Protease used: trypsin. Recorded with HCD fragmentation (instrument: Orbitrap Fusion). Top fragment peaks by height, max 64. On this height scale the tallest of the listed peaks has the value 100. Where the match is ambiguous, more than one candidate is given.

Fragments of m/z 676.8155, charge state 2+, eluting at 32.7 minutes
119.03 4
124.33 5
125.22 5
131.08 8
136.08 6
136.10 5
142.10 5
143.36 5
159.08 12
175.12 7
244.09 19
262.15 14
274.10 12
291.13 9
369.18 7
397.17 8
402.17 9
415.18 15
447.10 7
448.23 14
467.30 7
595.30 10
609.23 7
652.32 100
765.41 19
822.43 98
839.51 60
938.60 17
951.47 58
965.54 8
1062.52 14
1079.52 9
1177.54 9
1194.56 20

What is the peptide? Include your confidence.
SADQEGIGFWSR - very strong, 99%

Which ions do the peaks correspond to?
ion	m/z
a2	131.08
b2	159.08
y1	175.12
internal DQ	244.09
y2	262.15
b3	274.10
b4	402.17
y3	448.23
y4	595.30
y5	652.32
y6	765.41
y7	822.43
y8	951.47
y9-17	1062.52
y9	1079.52
y10-17	1177.54
y10	1194.56